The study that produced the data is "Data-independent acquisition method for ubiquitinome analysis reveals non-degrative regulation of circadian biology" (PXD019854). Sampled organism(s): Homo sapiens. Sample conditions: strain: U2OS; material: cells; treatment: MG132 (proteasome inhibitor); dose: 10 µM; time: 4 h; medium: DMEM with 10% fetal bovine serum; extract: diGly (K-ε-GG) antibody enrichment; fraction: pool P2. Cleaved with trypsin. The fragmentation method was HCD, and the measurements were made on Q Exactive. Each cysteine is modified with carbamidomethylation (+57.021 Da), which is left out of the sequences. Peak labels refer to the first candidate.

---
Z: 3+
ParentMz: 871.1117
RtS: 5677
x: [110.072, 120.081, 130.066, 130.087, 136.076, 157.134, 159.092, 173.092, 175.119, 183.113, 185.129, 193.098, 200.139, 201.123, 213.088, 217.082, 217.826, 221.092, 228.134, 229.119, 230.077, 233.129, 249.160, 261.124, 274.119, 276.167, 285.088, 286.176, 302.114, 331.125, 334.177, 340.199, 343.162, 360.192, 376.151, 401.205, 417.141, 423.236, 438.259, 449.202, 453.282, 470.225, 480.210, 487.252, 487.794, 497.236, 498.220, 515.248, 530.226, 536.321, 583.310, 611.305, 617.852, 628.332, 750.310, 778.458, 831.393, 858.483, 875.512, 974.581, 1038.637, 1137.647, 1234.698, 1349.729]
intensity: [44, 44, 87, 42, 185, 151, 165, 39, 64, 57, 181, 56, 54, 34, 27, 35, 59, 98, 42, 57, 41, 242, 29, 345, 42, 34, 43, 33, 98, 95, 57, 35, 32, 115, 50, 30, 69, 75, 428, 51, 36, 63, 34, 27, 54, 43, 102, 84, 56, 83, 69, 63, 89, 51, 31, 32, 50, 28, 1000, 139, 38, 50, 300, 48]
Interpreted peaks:
| m/z | ion |
|---|---|
| 175.119 | y1 +R |
| 276.167 | y2 +T |
| 423.236 | y3 +F |
| 536.321 | y4 +I |
| 778.458 | y5 +K[+114.0429] |
| 875.512 | y6 +P |
| 438.259 | y6 2+ |
| 974.581 | y7 +V |
| 487.794 | y7 2+ |
| 1137.647 | y8 +Y |
| 1234.698 | y9 +P |
| 617.852 | y9 2+ |
| 1349.729 | y10 +D |
| 185.129 | b2 +LA |
| 286.176 | b3 +T |
| 401.205 | b4 +D |
| 515.248 | b5 +N |
| 628.332 | b6 +I |
| 858.483 | y6-NH3 |
| 497.236 | b5-H2O |
| 498.220 | b5-NH3 |
| 611.305 | b6-NH3 |
| 831.393 | b8-NH3 |
| 157.134 | a2 |
| 487.252 | a5 |
| 173.092 | internal-AT |
| 193.098 | internal-GY-CO |
| 200.139 | internal-NI-CO |
| 201.123 | internal-ID-CO |
| 213.088 | internal-DP |
| 217.082 | internal-TD |
| 221.092 | internal-GY |
| 228.134 | internal-NI |
| 229.119 | internal-ID |
| 230.077 | internal-DN |
| 233.129 | internal-PY-CO |
| 261.124 | internal-PY |
| 274.119 | internal-DW-CO |
| 302.114 | internal-DW |
| 331.125 | internal-TDN |
| 334.177 | internal-IGY |
| 340.199 | internal-PK[+114.0429] |
| 343.162 | internal-DNI |
| 360.192 | internal-PYV |
| 376.151 | internal-DPY |
| 417.141 | internal-DWD |
| 449.202 | internal-GYID |
| 453.282 | internal-PK[+114.0429]I |
| 530.226 | internal-IDWD |
| 120.081 | immonium F |
| 136.076 | immonium Y |
| 159.092 | immonium W |
Possible sequences:
- LATDNIGYIDWDPYVPK[+114.0429]IFTR, 0.99
Modifications: a diglycine remnant of ubiquitin on K17
Chemical formula: C122H179N29O35
Theoretical neutral mass: 2610.3118 Da
Explained intensity: 90%
Backbone bonds with an ion: 15 of 20
Observed mass: 2610.313 Da